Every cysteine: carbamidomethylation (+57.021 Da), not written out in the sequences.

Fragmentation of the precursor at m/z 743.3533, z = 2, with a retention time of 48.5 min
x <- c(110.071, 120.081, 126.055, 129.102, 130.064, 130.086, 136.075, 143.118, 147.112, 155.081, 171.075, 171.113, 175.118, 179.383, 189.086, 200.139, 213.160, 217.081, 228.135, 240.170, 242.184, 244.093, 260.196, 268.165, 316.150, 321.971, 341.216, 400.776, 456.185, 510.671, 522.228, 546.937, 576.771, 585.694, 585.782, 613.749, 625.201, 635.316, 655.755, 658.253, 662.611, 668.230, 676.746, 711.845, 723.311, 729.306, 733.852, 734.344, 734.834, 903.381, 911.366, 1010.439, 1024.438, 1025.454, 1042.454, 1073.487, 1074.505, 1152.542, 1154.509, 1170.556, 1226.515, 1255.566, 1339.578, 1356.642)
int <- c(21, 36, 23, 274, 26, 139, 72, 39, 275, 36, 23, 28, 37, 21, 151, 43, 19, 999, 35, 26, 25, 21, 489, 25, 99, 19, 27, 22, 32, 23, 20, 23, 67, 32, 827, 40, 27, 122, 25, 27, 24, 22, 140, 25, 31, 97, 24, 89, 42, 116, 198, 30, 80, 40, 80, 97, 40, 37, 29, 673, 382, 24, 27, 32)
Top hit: SEVPGIFCAGADLK plus a sodium ion in place of a proton (+21.982 Da), site not determined 40%
Observed mass: 1484.692 Da
Ion assignments: 120.08 = immonium F | 129.10 = y1-H2O | 130.09 = y1-NH3 | 143.12 = internal GI-CO | 147.11 = y1 | 155.08 = internal PG | 171.11 = internal GI | 189.09 = a2 | 217.08 = b2 | 242.18 = y2-H2O | 260.20 = y2 | 268.17 = internal PGI | 316.15 = b3 | 576.77 = y11-H2O^2 | 585.78 = y11^2 | 635.32 = y12^2 | 734.34 = parent-H2O^2 | 734.83 = parent-NH3^2 | 1152.54 = y11-H2O | 1170.56 = y11 | 1226.52 = b12

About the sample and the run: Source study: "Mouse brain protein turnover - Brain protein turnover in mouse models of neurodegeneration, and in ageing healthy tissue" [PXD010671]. Taxon: Mus musculus. The sample: medium: heavy lysine (13C6-lysine) diet. Protein cleavage by trypsin. Instrument: Q Exactive (fragmentation by HCD).